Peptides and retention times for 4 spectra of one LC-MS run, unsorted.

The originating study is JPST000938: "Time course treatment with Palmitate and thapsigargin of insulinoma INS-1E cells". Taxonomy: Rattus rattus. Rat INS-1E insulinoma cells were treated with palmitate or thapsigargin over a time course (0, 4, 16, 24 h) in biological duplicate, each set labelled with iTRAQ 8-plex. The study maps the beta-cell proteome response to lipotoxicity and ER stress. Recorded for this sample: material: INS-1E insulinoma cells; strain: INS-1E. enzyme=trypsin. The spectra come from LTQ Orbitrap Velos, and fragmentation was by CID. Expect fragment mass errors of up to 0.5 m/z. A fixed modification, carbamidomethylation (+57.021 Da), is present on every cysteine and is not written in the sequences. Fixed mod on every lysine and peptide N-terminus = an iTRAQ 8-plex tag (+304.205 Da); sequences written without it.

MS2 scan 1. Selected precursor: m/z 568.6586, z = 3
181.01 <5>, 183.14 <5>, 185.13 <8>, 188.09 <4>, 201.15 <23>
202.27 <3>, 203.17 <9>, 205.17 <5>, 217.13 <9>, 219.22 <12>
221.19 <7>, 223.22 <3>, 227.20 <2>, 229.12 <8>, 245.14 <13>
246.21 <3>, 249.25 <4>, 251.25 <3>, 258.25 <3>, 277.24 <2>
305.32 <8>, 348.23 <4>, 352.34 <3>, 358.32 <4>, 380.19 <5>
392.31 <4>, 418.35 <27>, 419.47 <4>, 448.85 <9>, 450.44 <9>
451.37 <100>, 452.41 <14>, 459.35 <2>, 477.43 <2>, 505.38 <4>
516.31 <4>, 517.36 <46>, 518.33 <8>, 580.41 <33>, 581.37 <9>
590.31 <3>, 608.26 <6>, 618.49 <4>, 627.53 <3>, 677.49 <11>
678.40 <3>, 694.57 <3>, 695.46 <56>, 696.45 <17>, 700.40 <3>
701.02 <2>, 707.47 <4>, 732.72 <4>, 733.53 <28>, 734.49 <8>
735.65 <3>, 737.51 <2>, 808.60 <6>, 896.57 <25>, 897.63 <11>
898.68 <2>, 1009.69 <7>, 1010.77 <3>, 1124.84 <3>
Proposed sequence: LVTDYLDEK
Confidence: 0.99
Fragment assignments: 348.23 y3²⁺ | 358.32 b4-H2O²⁺ | 418.35 b1 | 419.47 b1 isotope | 448.85 b5²⁺ | 451.37 y1 | 452.41 y1 isotope | 505.38 b6²⁺ | 517.36 b2 | 518.33 b2 isotope | 580.41 y2 | 581.37 y2 isotope | 618.49 b3 | 627.53 b8²⁺ | 677.49 y3-H2O | 695.46 y3 | 696.45 y3 isotope | 733.53 b4 | 734.49 b4 isotope | 808.60 y4 | 896.57 b5 | 897.63 b5 isotope | 1009.69 b6 | 1010.77 b6 isotope
Recorded at 50.1 min

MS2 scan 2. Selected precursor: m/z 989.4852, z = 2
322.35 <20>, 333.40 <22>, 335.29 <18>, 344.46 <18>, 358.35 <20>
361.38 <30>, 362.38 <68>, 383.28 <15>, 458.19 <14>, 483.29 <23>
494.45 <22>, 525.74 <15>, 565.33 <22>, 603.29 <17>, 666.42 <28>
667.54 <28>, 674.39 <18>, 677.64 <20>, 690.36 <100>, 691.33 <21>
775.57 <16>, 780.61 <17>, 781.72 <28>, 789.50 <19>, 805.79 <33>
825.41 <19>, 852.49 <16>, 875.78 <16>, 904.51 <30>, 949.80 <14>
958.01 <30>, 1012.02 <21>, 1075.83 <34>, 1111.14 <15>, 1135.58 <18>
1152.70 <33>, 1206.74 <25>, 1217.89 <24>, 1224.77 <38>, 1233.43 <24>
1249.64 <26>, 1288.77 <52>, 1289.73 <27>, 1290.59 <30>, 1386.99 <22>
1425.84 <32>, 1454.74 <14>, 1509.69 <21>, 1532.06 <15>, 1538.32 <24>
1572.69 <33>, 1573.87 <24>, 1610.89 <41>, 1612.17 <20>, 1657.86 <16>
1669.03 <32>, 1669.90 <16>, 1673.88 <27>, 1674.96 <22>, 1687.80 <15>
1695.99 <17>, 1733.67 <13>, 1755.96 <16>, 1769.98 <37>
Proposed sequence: TFLNM(+15.99)FVDSNQDAR
Confidence: 0.99
Fragment assignments: 361.38 y3 | 603.29 y5 | 666.42 b3 | 690.36 y6 | 691.33 y6 isotope | 780.61 b4 | 805.79 y7 | 904.51 y8 | 1288.77 b8 | 1289.73 b8 isotope | 1425.84 y12 | 1572.69 y13 | 1573.87 y13 isotope
Recorded at 52.2 min

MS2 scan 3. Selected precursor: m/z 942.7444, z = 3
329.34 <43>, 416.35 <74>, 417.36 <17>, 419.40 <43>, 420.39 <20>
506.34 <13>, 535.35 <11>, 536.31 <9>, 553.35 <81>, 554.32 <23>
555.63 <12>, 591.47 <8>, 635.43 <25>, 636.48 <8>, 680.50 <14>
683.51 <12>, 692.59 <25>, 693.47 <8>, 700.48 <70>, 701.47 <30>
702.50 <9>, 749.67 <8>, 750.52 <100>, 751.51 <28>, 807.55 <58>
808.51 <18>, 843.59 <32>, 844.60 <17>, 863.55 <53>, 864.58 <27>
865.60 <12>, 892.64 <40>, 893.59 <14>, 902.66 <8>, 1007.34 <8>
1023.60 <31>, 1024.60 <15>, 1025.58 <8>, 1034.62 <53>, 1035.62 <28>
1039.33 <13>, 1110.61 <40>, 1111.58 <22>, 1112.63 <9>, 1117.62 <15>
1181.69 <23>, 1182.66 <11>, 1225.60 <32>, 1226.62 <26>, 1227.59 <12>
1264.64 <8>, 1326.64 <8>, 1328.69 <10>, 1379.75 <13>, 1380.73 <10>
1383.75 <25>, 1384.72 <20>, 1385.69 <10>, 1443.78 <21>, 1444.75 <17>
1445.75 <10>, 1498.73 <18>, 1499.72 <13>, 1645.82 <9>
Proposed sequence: NSEDGLNM(+15.99)FDGTDSCYFHSGPR
Confidence: 0.90
Fragment assignments: 329.34 y3 | 416.35 y4 | 417.36 y4 isotope | 419.40 b1 | 506.34 b2 | 535.35 y5-H2O | 553.35 y5 | 554.32 y5 isotope | 635.43 b3 | 636.48 b3 isotope | 683.51 y12-H2O²⁺ or y6-NH3 | 692.59 y12²⁺ | 700.48 y6 | 701.47 y6 isotope | 750.52 b4 | 751.51 b4 isotope | 807.55 b5 | 808.51 b5 isotope | 863.55 y7 | 864.58 y7 isotope | 892.64 a6 | 902.66 b14²⁺ or b6-H2O | 1023.60 y8 | 1024.60 y8 isotope | 1034.62 b7 | 1035.62 b7 isotope | 1039.33 y18²⁺ | 1110.61 y9 | 1111.58 y9 isotope | 1181.69 b8 | 1182.66 b8 isotope | 1225.60 y10 | 1226.62 y10 isotope | 1328.69 b9 | 1383.75 y12 | 1384.72 y12 isotope | 1443.78 b10 | 1444.75 b10 isotope | 1498.73 y13 | 1499.72 y13 isotope | 1645.82 y14
Recorded at 44.6 min

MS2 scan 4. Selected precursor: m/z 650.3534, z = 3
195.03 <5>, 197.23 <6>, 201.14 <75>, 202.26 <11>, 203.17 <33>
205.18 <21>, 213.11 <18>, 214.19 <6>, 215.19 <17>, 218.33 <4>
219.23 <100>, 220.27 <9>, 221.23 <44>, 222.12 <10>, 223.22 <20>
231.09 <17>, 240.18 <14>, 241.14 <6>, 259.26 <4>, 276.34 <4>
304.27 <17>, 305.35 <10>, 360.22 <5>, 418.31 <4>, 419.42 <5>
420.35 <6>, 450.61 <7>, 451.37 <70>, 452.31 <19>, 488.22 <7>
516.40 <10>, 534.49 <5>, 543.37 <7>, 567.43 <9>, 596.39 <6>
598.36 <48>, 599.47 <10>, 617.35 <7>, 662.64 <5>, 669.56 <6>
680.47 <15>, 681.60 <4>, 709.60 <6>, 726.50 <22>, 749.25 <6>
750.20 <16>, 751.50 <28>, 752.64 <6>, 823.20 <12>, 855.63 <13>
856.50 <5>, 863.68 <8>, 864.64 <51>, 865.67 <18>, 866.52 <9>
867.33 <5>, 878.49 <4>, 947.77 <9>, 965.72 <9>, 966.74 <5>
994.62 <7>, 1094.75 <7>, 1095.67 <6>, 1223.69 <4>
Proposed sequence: FDLALTEEQM(+15.99)K
Confidence: 0.99
Fragment assignments: 451.37 y1 | 534.49 y6-H2O²⁺ | 543.37 y6²⁺ | 567.43 b2 | 598.36 y2 | 599.47 y2 isotope | 680.47 b3 | 681.60 b3 isotope | 726.50 y3 | 750.20 b10²⁺ | 751.50 b4 | 752.64 b4 isotope | 855.63 y4 | 856.50 y4 isotope | 864.64 b5 | 865.67 b5 isotope | 965.72 b6 | 966.74 b6 isotope | 1094.75 b7 | 1095.67 b7 isotope | 1223.69 b8
Recorded at 49.3 min